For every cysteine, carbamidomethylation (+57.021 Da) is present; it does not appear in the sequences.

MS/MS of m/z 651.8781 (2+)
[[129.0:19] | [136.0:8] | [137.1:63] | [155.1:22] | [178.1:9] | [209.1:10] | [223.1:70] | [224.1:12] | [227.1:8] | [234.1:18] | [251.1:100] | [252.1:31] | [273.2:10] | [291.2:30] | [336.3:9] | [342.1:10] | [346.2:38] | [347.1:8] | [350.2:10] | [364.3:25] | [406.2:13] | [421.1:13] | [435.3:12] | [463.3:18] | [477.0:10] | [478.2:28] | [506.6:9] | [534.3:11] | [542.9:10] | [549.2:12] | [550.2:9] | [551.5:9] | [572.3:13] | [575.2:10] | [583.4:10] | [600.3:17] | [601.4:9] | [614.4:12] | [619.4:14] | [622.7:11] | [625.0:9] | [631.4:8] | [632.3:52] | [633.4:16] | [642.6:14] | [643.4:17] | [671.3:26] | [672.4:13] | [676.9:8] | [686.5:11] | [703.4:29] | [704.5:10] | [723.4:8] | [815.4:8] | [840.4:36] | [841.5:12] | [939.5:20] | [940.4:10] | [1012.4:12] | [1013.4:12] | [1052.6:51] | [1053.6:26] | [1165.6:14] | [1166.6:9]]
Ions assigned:
m/z 155.1: y_1+
m/z 291.2: y_2+
m/z 406.2: y_3+
m/z 632.3: y_5+
m/z 703.4: y_6+
m/z 840.4: y_7+
m/z 939.5: y_8+
m/z 1052.6: y_9+
m/z 1165.6: y_10+
m/z 583.4: y_10++
m/z 251.1: b_2+
m/z 364.3: b_3+
m/z 463.3: b_4+
m/z 600.3: b_5+
m/z 671.3: b_6+
m/z 1012.4: b_9+
m/z 137.1: y_1-H2O+
m/z 273.2: y_2-H2O+
m/z 614.4: y_5-H2O+
m/z 346.2: b_3-H2O+
m/z 223.1: a_2+
m/z 435.3: a_4+
m/z 572.3: a_5+
m/z 336.3: b_6++ or a_3+
m/z 601.4: b_5+ isotope
m/z 633.4: y_5+ isotope
m/z 672.4: b_6+ isotope
m/z 704.5: y_6+ isotope
m/z 841.5: y_7+ isotope
m/z 940.4: y_8+ isotope
m/z 1053.6: y_9+ isotope
m/z 1166.6: y_10+ isotope
Candidate: HLLVHAPEDK[Label:13C(6)15N(2)]K[Label:13C(6)15N(2)] - very strong
PTMs: a heavy SILAC label on K10 and a heavy SILAC label on K11
Molecular formula: C46[13C]12H95N13[15N]4O16
Monoisotopic mass: 1301.7427 Da
Precursor mass error: -0.8 ppm
Backbone bonds with an ion: 9 of 10
Species: Homo sapiens
Precursor neutral mass: 1301.742 Da
Residues the ladder does not order: P7-E8

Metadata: Taxonomy: Homo sapiens. Measured on Orbitrap Fusion. MS2 resolution: low (0.5 m/z tolerance).